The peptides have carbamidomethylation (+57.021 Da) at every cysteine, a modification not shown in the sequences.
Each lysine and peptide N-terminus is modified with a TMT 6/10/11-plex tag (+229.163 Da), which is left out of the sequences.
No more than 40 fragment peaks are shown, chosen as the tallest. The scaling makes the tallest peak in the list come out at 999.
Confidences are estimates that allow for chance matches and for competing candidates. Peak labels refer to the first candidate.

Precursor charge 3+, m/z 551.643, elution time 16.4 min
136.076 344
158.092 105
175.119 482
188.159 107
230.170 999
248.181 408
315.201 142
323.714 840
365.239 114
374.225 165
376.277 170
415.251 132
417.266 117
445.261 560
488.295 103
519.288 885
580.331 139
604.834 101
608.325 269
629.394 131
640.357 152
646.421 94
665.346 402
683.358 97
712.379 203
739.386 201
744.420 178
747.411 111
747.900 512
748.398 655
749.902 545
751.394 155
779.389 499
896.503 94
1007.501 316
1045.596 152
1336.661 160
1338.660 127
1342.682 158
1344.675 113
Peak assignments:
175.119,y1 +R
646.421,y3 +NK
323.714,y3^2+
1045.596,y7
604.834,y8^2+ +Y
640.357,y9^2+ +A
374.225,b2 +GS
445.261,b3 +A
608.325,b4 +Y
665.346,b5 +G
779.389,b6 +N
1007.501,b8 +ID
158.092,y1-17
629.394,y3-17
315.201,y3-17^2+
744.420,y4-17
417.266,a3
580.331,a4
751.394,a6
136.076,imm(Y)
230.170,intact tag
Shortlist:
1. GSAYGNIDNKR (prob. 0.99)
PTMs: only the fixed ones
Share of listed intensity explained: 56%
Bond coverage: 7 of 10
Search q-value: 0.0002
Neutral mass: 1651.907 Da
Residues the ladder does not order: G1-S2, I7-D8, N9-K10

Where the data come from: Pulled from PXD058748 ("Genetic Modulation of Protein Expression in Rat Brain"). The sample material stems from Rattus norvegicus. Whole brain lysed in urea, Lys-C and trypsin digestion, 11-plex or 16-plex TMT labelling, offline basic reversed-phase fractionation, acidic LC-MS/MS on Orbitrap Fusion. Conditions of this sample: material: whole brain. Proteins were subjected to digestion with trypsin. How were the spectra acquired? On Orbitrap Fusion, using HCD.